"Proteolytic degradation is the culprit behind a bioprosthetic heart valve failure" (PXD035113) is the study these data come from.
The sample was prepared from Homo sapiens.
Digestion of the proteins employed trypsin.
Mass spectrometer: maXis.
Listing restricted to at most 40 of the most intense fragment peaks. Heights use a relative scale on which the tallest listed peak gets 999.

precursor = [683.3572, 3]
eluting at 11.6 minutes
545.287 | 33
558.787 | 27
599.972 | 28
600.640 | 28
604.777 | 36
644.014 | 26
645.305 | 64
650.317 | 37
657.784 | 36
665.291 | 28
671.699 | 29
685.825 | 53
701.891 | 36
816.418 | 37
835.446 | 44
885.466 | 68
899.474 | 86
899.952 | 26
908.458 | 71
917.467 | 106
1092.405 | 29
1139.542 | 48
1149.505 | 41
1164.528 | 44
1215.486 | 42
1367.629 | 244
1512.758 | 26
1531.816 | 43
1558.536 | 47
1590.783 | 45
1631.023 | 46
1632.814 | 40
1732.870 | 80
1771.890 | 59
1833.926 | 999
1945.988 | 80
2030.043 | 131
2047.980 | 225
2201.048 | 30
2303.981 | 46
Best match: TITTTEIM(ox)NKPEETAKPK
Conf.: 60%
Close rivals: anything else (40%)
Observed mass: 2047.050 Da
What each peak is: y16 (1833.926), y16++ (917.467), y8 (899.474), y15 (1732.870), y16-H2O++ (908.458), y16-CH4SO++ (885.466), y14++ (816.418), y13-H2O (1512.758)